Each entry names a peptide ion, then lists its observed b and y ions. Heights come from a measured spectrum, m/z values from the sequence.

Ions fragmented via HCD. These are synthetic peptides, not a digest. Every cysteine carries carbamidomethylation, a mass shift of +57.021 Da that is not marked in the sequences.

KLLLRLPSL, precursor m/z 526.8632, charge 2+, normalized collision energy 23
132.102 34 y1
242.186 199 b2
316.187 165 y3
355.270 80 b3
417.800 57 b7²⁺
429.271 52 y4
461.316 143 b8²⁺
462.816 31 y8²⁺
468.354 46 b4
585.372 130 y5
624.456 51 b5
698.456 305 y6
737.540 139 b6
811.540 999 y7
924.624 800 y8

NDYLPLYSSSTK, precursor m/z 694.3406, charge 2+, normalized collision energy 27
147.113 5 y1
230.077 204 b2
248.160 6 y2
335.193 8 y3
393.140 703 b3
422.225 19 y4
441.732 72 y8²⁺
498.274 10 y9²⁺
506.225 83 b4
509.257 46 y5
603.277 7 b5
672.320 52 y6
716.361 3 b6
785.404 20 y7
879.425 2 b7
882.457 999 y8
995.541 154 y9
1158.604 94 y10
1273.631 5 y11

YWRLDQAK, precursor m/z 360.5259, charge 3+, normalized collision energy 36
147.113 999 y1
218.150 400 y2
253.629 11 b3²⁺
346.208 77 y3
350.150 18 b2
365.714 124 y6²⁺
458.754 149 y7²⁺
461.235 109 y4
506.251 52 b3
574.320 115 y5
730.421 51 y6
734.362 116 b5

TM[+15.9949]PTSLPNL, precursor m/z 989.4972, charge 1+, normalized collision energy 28
246.145 35 y2
249.090 589 b2
343.198 999 y3
346.143 103 b3
447.191 371 b4
456.282 256 y4
534.223 207 b5
543.314 27 y5
647.307 800 b6
741.414 944 y7
744.360 18 b7
858.403 23 b8

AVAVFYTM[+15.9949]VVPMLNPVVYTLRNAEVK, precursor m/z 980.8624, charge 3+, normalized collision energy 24
147.113 30 y1
171.113 80 b2
242.150 431 b3
246.181 57 y2
341.218 383 b4
488.287 186 b5
547.304 16 y9²⁺
651.350 137 b6
694.898 27 y12²⁺
716.405 22 y6
751.920 54 y13²⁺
752.398 105 b7
808.462 24 y14²⁺
899.433 117 b8
922.509 999 y16²⁺
972.043 626 y17²⁺
998.502 206 b9
1021.577 304 y18²⁺
1093.600 44 y9
1095.095 184 y19²⁺
1097.570 136 b10
1145.619 363 y20²⁺
1192.668 24 y10
1227.150 257 y21²⁺
1300.684 180 y22²⁺
1388.790 39 y12
1502.833 26 y13
1844.010 49 y16

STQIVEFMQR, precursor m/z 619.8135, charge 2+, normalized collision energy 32
175.119 179 y1
189.087 92 b2
303.178 75 y2
317.146 303 b3
430.230 137 b4
434.218 164 y3
529.298 31 b5
581.286 323 y4
710.329 635 y5
809.397 999 y6
922.482 519 y7
1050.540 105 y8

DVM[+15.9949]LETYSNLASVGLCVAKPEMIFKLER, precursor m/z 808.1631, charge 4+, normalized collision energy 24
175.119 31 y1
215.103 164 b2
362.138 999 b3
468.770 26 y7²⁺
475.222 319 b4
540.958 27 y13³⁺
545.341 13 y4
581.818 60 y9²⁺
597.660 50 y15³⁺
604.265 362 b5
630.683 17 y16³⁺
645.866 51 y10²⁺
659.694 84 y17³⁺
681.384 40 y11²⁺
683.373 101 y18³⁺
692.409 17 y5
705.312 165 b6
721.067 56 y19³⁺
730.918 51 y12²⁺
759.082 138 y20³⁺
788.092 420 y21³⁺
810.934 122 y13²⁺
842.447 441 y22³⁺
867.476 86 y14²⁺
876.129 729 y23³⁺
895.986 412 y15²⁺
919.143 425 y24³⁺
945.521 170 y16²⁺
956.838 357 y25³⁺
989.037 368 y17²⁺
1005.850 101 y26³⁺
1024.555 402 y18²⁺
1081.097 88 y19²⁺
1138.119 50 y20²⁺
1162.629 55 y9
1181.635 116 y21²⁺
1263.166 36 y22²⁺
1313.690 36 y23²⁺